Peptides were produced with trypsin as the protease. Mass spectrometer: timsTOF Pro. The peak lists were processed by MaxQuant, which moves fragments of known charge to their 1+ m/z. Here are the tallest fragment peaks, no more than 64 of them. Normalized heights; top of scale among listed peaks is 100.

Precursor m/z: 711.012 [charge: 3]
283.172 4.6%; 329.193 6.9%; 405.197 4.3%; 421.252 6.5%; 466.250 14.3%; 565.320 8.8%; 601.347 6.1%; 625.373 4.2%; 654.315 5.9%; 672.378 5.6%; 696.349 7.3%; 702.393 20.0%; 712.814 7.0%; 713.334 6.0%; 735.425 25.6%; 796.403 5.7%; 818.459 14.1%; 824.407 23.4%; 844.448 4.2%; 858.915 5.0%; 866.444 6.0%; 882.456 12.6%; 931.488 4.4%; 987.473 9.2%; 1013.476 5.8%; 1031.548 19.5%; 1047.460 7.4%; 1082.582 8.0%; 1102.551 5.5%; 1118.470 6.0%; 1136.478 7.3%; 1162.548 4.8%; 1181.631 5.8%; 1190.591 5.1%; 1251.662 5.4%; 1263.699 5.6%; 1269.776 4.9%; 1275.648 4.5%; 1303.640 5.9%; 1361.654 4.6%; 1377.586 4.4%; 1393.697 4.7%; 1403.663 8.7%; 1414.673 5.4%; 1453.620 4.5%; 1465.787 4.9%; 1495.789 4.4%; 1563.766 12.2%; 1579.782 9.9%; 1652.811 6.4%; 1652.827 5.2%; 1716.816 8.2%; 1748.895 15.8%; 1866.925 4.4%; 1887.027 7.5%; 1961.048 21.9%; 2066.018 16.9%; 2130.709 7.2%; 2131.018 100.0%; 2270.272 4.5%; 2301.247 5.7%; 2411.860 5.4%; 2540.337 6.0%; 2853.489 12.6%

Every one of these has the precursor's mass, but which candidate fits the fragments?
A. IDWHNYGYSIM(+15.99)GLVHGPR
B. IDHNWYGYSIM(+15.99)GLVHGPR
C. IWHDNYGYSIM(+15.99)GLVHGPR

IDWHNYGYSIM(+15.99)GLVHGPR (A). Compare the matched b and y ions: 11 for A, 8 for B and 9 for C.

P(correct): 99%
Assignments: parent 2131.018, y7 735.425, y4 466.250, y8-64 818.459, y8 882.456, y14 1579.782, y5 565.320, y15 1716.816, y10 1082.582, b9 1136.478, y3 329.193, b9-18 1118.470, y15-64 1652.827, y15^2+ 858.915, b12 1453.620